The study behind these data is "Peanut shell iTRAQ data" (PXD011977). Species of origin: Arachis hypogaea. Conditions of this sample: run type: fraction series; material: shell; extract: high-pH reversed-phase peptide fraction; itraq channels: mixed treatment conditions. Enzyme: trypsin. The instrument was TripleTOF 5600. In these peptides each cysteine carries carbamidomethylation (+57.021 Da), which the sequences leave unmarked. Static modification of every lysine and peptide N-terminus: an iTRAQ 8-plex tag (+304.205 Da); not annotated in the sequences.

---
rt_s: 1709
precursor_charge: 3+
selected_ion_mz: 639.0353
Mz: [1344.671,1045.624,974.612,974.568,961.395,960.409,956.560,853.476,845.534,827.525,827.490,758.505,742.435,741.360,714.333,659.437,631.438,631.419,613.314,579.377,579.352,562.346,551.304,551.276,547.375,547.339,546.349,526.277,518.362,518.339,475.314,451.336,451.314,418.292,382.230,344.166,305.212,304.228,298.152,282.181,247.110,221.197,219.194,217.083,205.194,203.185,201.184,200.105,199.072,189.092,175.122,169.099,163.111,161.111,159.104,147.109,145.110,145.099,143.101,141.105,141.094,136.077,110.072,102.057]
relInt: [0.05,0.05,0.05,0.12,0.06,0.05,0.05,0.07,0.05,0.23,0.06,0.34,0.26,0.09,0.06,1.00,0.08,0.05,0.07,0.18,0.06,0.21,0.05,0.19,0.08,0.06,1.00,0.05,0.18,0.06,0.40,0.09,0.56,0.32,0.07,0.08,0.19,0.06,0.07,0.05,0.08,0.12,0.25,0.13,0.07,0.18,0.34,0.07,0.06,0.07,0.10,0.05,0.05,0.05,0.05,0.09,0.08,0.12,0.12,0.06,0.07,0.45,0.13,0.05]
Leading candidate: LGAIVSEAQYQK
Certainty: 99%
Modifications: only the fixed ones; Calculated mass: 1914.1036 Da; Matched intensity: 61%; Cleavages seen: 11 of 11; Measured neutral mass: 1914.084 Da
Fragment annotation: 136.077 (imm(Y)), 199.072 (SE-H2O internal), 217.083 (SE internal), 305.212 (whole tag), 418.292 (b1), 451.314 (y1), 475.314 (b2), 518.362 (a3), 546.349 (b3), 562.346 (y2-NH3), 579.377 (y2), 631.438 (a4), 659.437 (b4), 742.435 (y3), 758.505 (b5), 827.525 (b6-H2O), 845.534 (b6), 853.476 (y4-NH3), 956.560 (b7-H2O), 974.568 (b7), 1045.624 (b8)